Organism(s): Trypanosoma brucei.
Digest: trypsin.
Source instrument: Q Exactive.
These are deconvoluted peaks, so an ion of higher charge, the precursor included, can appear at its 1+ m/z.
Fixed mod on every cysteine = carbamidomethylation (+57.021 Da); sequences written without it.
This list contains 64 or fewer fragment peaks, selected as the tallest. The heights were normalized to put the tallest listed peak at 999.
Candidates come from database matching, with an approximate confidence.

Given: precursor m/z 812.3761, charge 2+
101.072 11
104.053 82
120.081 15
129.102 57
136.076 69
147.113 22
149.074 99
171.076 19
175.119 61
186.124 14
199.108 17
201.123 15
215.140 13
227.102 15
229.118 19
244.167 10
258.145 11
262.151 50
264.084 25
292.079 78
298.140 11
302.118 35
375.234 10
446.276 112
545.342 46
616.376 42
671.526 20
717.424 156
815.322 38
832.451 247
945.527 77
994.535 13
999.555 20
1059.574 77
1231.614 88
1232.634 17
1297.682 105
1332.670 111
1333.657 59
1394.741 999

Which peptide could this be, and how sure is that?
{"MCTGDNLDTAVAISR": "99%"}

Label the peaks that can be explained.
175.12,y1
262.15,y2
375.23,y3
446.28,y4
545.34,y5
616.38,y6
717.42,y7
832.45,y8
945.53,y9
1059.57,y10
1231.61,y12
1332.67,y13
292.08,b2
264.08,a2
201.12,internal-IS
229.12,internal-LD
104.05,M immonium

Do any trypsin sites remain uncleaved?
No missed cleavages.